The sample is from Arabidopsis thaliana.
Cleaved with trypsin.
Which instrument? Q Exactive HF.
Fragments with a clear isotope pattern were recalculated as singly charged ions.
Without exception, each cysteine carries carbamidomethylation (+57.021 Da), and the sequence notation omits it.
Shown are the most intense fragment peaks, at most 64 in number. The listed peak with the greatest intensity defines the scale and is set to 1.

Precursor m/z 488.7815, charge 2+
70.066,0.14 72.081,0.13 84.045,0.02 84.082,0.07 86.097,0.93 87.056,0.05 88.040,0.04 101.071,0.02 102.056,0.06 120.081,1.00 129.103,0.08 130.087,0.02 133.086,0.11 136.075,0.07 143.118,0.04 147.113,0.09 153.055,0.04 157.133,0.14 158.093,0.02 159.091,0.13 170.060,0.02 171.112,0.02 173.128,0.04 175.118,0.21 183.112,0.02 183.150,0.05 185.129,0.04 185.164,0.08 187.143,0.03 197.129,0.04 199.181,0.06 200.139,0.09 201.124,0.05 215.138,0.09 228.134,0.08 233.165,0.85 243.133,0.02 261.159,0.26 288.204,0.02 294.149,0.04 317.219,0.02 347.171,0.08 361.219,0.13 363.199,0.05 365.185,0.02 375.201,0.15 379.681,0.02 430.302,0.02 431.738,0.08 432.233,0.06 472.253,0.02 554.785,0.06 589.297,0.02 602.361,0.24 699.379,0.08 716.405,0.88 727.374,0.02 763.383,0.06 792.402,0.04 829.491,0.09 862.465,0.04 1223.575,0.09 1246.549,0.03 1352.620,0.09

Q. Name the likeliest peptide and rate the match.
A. {"FLNLQSVR": "confident"}

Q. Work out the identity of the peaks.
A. immonium V (72.081), immonium Q-NH3 (84.045), immonium L/I (86.097), immonium N (87.056), immonium Q (101.071), immonium F (120.081), y1-NH3+ (158.093), y1+ (175.118), internal LN-CO (200.139), internal LN (228.134), a2+ (233.165), b2+ (261.159), y3+ (361.219), b3+ (375.201), y4-NH3+ (472.253), y5+ (602.361), y6-NH3+ (699.379), y6+ (716.405), y7+ (829.491)

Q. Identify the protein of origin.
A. Serine carboxypeptidase-like 49 (SCPL49, P32826), residues 359 to 366; the same sequence is also encoded elsewhere (other genes: 1).